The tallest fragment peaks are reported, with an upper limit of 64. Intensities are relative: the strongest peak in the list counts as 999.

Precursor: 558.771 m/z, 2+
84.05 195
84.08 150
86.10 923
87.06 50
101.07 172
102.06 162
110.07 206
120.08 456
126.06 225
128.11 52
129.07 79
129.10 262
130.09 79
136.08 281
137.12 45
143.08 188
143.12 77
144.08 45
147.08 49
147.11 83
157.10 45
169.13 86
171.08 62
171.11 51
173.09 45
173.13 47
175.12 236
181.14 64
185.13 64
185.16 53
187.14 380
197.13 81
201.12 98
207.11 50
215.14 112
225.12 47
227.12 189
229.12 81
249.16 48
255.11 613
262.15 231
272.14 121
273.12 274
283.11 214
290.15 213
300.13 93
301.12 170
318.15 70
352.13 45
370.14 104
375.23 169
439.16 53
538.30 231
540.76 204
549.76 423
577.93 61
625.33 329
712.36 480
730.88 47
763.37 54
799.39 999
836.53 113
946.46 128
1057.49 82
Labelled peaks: 175.12 is y1, 262.15 is y2, 375.23 is y3, 538.30 is y4, 625.33 is y5, 712.36 is y6, 799.39 is y7, 946.46 is y8, 171.08 is b1, 318.15 is b2, 300.13 is b2-H2O, 301.12 is b2-NH3, 143.08 is a1, 290.15 is a2, 549.76 is precursor-H2O++, 173.13 is LS-CO internal, 201.12 is LS internal, 84.05 is imm(Q-NH3), 86.10 is imm(L/I), 101.07 is imm(Q), 120.08 is imm(F), 136.08 is imm(Y)
Assignment: [+42.0106]-QFSSSYLSR
Probability: 99%
Chemical formula: C49H73N13O17
Intensity explained: 56%
Backbone bonds with an ion: 8 of 8
Protein match: Keratin, type I cytoskeletal 9 (KRT9, P35527)
Species: Homo sapiens
Stretches of unproven order: none

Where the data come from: The sample was taken from Homo sapiens. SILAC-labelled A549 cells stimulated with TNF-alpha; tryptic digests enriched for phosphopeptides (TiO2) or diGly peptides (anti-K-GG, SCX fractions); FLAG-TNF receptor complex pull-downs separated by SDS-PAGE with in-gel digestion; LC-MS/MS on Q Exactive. The sample: strain: A549; material: cells; treatment: TNF-alpha; extract: FLAG-TNF receptor complex pull-down, in-gel digestion; method: SILAC labelling; fraction: 6. Digestion enzyme: trypsin. Fragmentation: HCD.